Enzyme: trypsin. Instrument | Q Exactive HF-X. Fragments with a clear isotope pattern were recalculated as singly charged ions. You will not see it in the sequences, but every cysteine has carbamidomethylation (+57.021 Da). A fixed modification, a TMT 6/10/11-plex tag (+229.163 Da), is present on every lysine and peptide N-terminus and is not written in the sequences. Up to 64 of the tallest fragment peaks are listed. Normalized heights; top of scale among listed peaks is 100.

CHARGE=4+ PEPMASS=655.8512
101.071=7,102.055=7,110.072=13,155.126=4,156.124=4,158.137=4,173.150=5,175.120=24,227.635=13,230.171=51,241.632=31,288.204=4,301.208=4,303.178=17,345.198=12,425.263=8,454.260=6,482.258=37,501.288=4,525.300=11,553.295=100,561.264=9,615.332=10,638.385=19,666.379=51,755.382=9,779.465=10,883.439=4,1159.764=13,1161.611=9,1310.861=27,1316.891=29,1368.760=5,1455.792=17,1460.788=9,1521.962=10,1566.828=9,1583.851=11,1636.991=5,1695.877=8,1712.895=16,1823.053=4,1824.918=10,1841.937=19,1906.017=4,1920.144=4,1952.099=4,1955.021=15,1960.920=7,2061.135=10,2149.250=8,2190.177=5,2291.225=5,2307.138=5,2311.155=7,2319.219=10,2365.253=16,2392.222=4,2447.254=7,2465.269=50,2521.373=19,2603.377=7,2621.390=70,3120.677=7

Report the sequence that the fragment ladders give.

The neutral mass is 2619.376 Da for the 4+ precursor at m/z 655.8512.

y ions read from the C-terminal end; the starting point is water plus a proton (19.018):
y1 175.120: +156.102 = R
y2 288.204: +113.084 = L/I
y3 425.263: +137.059 = H
y? 755.382: +330.119 = a gap, not read here
y? 883.439: +128.057 = Q
y? 1368.760: +485.321 = a mass that would fit K(+229.16) + Q
y? 1455.792: +87.032 = S
y? 1583.851: +128.059 = Q
y? 1712.895: +129.044 = E
y? 1841.937: +129.042 = E
y? 1955.021: +113.084 = L/I
Gap from the last y ion to MH+: 665.36 = a gap, not read here

The b series goes from the N-terminus, and its starting value is a proton (1.007):
b1 345.198: +344.191 = D with the terminal +229.16
b2 482.258: +137.060 = H
b3 553.295: +71.037 = A
b4 666.379: +113.084 = L/I
b5 779.465: +113.086 = L/I

Result: DHALLEEQS<485.321>Q<330.119>HLR, incomplete where a mass is shown. Each L may be isoleucine.

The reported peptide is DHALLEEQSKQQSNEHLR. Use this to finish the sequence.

The gap of 485.321 is K[TMT6plex]Q, calculated 485.316.
The gap of 330.119 is SNE, calculated 330.118.
Peptide mass: 2619.377 Da (calculated).

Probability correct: 99%
Peak annotations: {"y1 +R": 175.120, "y2 +L": 288.204, "y3 +H": 425.263, "y6 +SNE": 755.382, "y7 +Q": 883.439, "y9 +KQ": 1368.760, "y10 +S": 1455.792, "y11 +Q": 1583.851, "y12 +E": 1712.895, "y13 +E": 1841.937, "y14 +L": 1955.021, "b1 +D": 345.198, "b2 +H": 482.258, "b2++": 241.632, "b3 +A": 553.295, "b4 +L": 666.379, "b5 +L": 779.465, "y11-NH3": 1566.828, "y12-NH3": 1695.877, "y13-NH3": 1824.918, "a2": 454.260, "a3": 525.300, "a4": 638.385, "imm(Q)": 101.071, "imm(E)": 102.055, "imm(H)": 110.072, "intact tag": 230.171}